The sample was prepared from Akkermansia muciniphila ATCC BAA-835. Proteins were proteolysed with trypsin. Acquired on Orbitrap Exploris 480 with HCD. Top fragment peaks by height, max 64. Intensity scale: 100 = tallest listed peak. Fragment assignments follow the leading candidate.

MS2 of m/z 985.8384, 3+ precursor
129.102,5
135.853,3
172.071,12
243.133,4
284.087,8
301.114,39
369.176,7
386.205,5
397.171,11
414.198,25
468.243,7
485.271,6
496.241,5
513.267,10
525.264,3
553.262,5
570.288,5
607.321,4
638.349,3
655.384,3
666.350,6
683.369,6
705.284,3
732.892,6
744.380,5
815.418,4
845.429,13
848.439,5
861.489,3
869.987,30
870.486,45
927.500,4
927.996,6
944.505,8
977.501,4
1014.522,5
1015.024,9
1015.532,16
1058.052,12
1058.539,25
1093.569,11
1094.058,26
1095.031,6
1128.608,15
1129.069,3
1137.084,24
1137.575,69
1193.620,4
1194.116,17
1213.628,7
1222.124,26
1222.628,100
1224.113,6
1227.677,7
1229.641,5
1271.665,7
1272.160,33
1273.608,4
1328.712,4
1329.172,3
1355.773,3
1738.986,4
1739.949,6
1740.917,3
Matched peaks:
172.071 b2
243.133 int. EL
284.087 b3-NH3
301.114 b3
386.205 a4
397.171 b4-NH3
414.198 b4
485.271 a5
496.241 b5-NH3
513.267 b5
553.262 b6-NH3
570.288 b6
607.321 y5
666.350 b7-NH3
683.369 b7
744.380 y6
845.429 y7
869.987 y16²⁺
870.486 y16²⁺ 13C
927.500 y17²⁺
927.996 y17²⁺ 13C
944.505 y8
1014.522 y18²⁺
1015.024 y18²⁺ 13C
1015.532 y9
1058.052 y19²⁺
1093.569 y20²⁺
1128.608 y10
1137.084 y21²⁺
1193.620 y22²⁺
1213.628 y23-NH3²⁺
1222.124 y23²⁺
1227.677 y11
1271.665 y24²⁺
1355.773 y12
1738.986 y16
Putative IDs:
- GNELVGLSASC(+71.04)DPSAQKVLAVTHTMISR (90%)
Modifications: propionamide on C11
Error: -0.7 ppm
Bonds covered: 19 of 27
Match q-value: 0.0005
Organism: Akkermansia muciniphila
Order not fixed by the main ion series: G1-N2, P13-Q16, T24-R28